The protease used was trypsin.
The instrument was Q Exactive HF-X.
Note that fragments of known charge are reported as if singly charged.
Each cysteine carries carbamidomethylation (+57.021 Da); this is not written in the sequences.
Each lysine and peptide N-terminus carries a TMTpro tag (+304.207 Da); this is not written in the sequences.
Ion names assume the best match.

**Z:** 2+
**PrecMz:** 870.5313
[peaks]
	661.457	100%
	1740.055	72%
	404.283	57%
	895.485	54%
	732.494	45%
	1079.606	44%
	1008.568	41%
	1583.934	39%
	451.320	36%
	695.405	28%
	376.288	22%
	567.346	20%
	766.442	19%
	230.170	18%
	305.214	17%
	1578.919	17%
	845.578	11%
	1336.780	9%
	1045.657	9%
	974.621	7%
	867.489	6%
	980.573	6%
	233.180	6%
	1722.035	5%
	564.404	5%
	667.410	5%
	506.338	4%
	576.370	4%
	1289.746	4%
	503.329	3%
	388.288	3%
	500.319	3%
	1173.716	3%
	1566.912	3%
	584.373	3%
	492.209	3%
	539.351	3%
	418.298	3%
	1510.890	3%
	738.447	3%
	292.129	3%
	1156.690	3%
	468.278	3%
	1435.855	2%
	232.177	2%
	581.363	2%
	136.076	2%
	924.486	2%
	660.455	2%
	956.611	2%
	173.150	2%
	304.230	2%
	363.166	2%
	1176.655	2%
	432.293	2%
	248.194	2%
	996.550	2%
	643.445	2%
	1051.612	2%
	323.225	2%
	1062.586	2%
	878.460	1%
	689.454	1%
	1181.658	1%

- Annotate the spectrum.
  y1 +K 451.320; y2 +L 564.404; y3 +P 661.457; y4 +A 732.494; y5 +I 845.578; y6 +E 974.621; y7 +A 1045.657; y8 +Q 1173.716; y9 +Y 1336.780; b1 +V 404.283; b2 +Y 567.346; b3 +Q 695.405; b4 +A 766.442; b5 +E 895.485; b6 +I 1008.568; b7 +A 1079.606; b8 +P 1176.655; b9 +L 1289.746; y3-H2O 643.445; y6-H2O 956.611; y8-NH3 1156.690; b5-NH3 878.460; b7-NH3 1062.586; a1 376.288; a2 539.351; a3 667.410; a4 738.447; a5 867.489; a6 980.573; a7 1051.612; precursor 1740.055; internal YQ 292.129; internal YQA 363.166; internal YQAE 492.209; imm. Y 136.076; intact tag 305.214

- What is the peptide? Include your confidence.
  VYQAEIAPLK
Assignment confidence: 0.99

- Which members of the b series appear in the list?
  b1, b2, b3, b4, b5, b6, b7, b8 and b9.